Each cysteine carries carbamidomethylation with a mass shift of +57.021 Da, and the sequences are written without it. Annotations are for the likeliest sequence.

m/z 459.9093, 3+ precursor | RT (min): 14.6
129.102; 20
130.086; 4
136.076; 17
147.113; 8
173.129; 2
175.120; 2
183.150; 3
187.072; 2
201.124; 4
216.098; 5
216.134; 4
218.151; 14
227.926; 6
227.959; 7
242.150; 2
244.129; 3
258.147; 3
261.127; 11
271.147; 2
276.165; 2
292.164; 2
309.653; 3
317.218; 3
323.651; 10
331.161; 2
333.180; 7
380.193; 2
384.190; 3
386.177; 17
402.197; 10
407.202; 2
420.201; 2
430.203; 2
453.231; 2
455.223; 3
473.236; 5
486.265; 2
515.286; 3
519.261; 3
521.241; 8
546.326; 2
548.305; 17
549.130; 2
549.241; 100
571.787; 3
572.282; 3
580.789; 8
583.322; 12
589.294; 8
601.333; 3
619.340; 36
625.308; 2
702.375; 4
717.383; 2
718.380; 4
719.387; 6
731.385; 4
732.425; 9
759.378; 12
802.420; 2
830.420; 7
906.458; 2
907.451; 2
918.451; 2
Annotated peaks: y1 (147.113); y2 (218.151); y3 (333.180); y5 (548.305); y6 (619.340); y7 (732.425); b2 (271.147); b3 (386.177); b4 (549.241); b5 2+ (323.651); b6 (759.378); b6 2+ (380.193); b7 (830.420); b10 2+ (580.789); y1-H2O (129.102); y1-NH3 (130.086); y2-NH3 (201.124); y6-H2O (601.333); b7-NH3 2+ (407.202); b10-H2O 2+ (571.787); b10-NH3 2+ (572.282); a6 (731.385); a7 (802.420); int DA (187.072); int SK (216.134); int KD (244.129); int SKD (331.161); int ASKD (402.197); imm(Y) (136.076)
Peptide candidates:
#1 NRDYPLASKDAK (high, 99%)
Modified residues: none; Chemical formula: C59H96N18O20; Calculated monoisotopic mass: 1376.7048 Da; Explained intensity: 72%; Bond coverage: 9 of 11; Observed mass: 1376.706 Da; Residues the ladder does not order: N1-R2, S8-K9

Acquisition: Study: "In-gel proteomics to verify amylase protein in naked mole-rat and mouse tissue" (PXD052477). The study covers Mus musculus and Heterocephalus glaber. Sample details: extract: in-gel tryptic digest. Peptides were produced with trypsin as the protease. Acquired on Orbitrap Exploris 480 with HCD.